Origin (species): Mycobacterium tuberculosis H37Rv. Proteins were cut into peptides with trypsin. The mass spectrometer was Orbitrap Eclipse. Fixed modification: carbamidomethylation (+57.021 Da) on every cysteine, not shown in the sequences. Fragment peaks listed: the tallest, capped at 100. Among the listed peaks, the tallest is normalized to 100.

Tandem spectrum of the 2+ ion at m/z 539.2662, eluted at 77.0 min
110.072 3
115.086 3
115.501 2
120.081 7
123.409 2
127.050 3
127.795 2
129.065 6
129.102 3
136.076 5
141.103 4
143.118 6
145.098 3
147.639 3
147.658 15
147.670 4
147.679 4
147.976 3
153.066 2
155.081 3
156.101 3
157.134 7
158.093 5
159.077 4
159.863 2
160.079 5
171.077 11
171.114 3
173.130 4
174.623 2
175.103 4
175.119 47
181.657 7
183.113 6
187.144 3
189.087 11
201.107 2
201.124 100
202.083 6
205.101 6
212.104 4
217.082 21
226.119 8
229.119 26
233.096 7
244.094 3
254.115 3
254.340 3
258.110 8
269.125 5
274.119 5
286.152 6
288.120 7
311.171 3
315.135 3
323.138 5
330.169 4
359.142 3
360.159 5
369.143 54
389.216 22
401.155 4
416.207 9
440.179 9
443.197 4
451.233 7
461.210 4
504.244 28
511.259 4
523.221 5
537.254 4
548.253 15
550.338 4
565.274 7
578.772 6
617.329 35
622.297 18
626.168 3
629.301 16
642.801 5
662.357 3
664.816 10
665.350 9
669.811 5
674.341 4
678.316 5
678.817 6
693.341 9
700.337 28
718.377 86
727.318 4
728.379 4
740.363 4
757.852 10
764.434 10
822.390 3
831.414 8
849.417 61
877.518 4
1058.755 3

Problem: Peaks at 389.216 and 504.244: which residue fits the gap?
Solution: Difference 115.028, in line with aspartate (D) (residue mass 115.027).

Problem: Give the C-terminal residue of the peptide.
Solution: R, that is, arginine.

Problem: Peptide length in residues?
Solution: It contains 9 residues.

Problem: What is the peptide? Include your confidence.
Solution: DLMTLDVDR
Certainty: confident
Also possible: n/a

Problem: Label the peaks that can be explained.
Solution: a2 (201.12); y6 (718.38); y7 (849.42); y1 (175.12); y5 (617.33); y4 (504.24); b2 (229.12); y3 (389.22); y7-H2O^2 (416.21); y7-H2O (831.41); internal-MT (233.10); internal-MT-CO (205.10); b3 (360.16); y1-NH3 (158.09); internal-TLD (330.17); b4-H2O (443.20); b4 (461.21)

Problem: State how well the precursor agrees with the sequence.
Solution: Theoretical m/z = 539.2659, thus error = +0.6 ppm.

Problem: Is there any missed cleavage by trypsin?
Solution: The peptide contains none.

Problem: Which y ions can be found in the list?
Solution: y1, y3, y4, y5, y6 and y7.

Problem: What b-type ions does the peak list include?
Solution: b2, b3 and b4.